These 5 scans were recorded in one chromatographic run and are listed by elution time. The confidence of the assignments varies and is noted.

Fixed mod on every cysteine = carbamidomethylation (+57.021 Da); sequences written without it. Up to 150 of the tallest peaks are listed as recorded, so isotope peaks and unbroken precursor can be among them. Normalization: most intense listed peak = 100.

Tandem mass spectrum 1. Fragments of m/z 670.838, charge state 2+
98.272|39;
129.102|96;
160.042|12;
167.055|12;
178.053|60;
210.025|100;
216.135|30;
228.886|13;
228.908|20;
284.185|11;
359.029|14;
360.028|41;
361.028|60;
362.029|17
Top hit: KNTFDM(+15.99)GELLR at M+1
Estimated probability: 0.45
Observed mass: 1339.661 Da (M+1 peak)
Fragment ions: no assignments

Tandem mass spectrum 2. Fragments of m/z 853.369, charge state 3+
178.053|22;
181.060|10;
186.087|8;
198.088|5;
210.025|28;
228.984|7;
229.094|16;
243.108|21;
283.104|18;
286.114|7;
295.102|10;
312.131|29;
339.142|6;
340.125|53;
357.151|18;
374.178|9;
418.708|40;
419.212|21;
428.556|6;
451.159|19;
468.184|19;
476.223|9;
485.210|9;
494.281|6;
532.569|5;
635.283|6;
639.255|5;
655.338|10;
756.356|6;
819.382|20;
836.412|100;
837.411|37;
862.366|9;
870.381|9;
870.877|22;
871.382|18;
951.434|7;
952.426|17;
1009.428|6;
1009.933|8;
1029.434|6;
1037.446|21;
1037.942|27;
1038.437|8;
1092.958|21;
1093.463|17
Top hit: AGGGNQGNYGGNNQGFNN(+0.98)GGNNRRY
Estimated probability: 0.90
Molecular formula: C102H148N40O39
Monoisotopic mass: 2557.0827 Da
Observed mass: 2557.085 Da
Fragment ions:
  186.087 b3+
  229.094 internal NN
  243.108 b4+
  286.114 internal GNN
  339.142 b5-H2O+
  340.125 b5-NH3+
  357.151 b5+
  418.708 y7++
  419.212 y7++ M+1
  468.184 b6-NH3+
  476.223 y8++
  485.210 b6+
  494.281 y3+
  635.283 y11++
  819.382 y7-NH3+
  836.412 y7+
  837.411 y7+ M+1
  870.381 y16++
  951.434 y8+
  1037.446 y19++
  1037.942 y19++ M+1
  1038.437 y19++ M+2
  1092.958 y20-NH3++
  1093.463 y20-NH3++ M+1

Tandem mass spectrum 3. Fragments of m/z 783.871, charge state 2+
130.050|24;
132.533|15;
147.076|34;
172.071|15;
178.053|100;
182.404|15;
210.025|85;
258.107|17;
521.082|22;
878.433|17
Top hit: not identified
Observed mass: 1565.727 Da

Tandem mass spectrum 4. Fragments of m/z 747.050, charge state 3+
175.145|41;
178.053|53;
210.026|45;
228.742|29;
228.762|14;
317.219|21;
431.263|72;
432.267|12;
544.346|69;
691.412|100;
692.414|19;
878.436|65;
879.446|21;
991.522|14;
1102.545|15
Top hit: unknown
Observed mass: 2238.128 Da

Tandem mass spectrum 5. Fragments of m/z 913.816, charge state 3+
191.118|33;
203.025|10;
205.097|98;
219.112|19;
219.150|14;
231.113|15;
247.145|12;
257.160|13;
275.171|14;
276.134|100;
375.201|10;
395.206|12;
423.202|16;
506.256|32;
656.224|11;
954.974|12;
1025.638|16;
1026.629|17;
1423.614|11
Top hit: no confident match
Observed mass: 2738.426 Da

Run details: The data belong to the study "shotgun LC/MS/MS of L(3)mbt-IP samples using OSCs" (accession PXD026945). The sample originates from Drosophila melanogaster. Experimental condition: strain: ovarian somatic cells (OSC); material: nuclear extract; medium: Shields and Sang M3 insect medium with fly extract and FBS; extract: anti-L(3)mbt immunoprecipitate. The proteins had been digested by trypsin. These are HCD spectra acquired on Q Exactive Plus.